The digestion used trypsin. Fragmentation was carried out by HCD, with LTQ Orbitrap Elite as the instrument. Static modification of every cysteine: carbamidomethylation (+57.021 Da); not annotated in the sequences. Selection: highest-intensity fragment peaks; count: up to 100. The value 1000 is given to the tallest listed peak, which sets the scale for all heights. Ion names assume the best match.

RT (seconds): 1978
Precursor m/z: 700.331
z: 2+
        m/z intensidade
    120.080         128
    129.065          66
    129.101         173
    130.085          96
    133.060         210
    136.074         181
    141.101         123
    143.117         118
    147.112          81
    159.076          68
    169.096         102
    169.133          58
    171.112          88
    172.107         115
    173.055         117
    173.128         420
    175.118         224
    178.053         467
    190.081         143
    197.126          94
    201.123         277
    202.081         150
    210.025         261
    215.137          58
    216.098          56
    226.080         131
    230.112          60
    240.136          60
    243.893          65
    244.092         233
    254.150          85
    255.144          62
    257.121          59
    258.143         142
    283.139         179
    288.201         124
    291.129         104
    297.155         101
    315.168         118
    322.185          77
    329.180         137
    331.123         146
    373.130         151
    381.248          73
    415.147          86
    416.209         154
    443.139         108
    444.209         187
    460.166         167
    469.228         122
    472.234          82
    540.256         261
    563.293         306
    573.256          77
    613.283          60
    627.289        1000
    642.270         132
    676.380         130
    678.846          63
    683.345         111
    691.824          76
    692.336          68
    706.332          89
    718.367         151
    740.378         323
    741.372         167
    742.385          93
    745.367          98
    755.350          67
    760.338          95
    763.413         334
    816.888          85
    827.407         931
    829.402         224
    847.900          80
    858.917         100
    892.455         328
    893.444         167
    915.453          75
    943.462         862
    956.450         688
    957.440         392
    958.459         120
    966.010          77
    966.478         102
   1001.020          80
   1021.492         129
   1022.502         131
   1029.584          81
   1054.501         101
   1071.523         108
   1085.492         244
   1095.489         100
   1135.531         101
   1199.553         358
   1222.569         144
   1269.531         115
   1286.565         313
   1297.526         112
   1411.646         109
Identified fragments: 175.118: y1+ +R, 322.185: y2+ +F, 469.228: y3+ +M[Oxidation], 540.256: y4+ +A, 627.289: y5+ +S, 740.378: y6+ +I, 827.407: y7+ +S, 956.450: y8+ +E, 1085.492: y9+ +E, 1199.553: y10+ +N, 1286.565: y11+ +S, 201.123: b2+ +IS, 315.168: b3+ +N, 444.209: b4+ +E, 573.256: b5+ +E, 563.293: y5-CH4SO+, 676.380: y6-CH4SO+, 763.413: y7-CH4SO+, 892.455: y8-CH4SO+, 1021.492: y9-CH4SO+, 1135.531: y10-CH4SO+, 1222.569: y11-CH4SO+, 1269.531: y11-NH3+, 297.155: b3-H2O+, 642.270: b6-H2O+, 755.350: b7-H2O+, 173.128: a2+, 691.824: p-NH3++, 331.123: internal-SNE, 460.166: internal-SNEE, 120.080: F immonium, 1022.502: y9-CH4SO+ iso1
Assignment: ISNEESISAM[Oxidation]FR - highly likely
PTMs: oxidation on M10 | Theoretical neutral mass: 1398.6449 Da | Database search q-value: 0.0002 | Neutral mass: 1398.647 Da | Residues the ladder does not order: none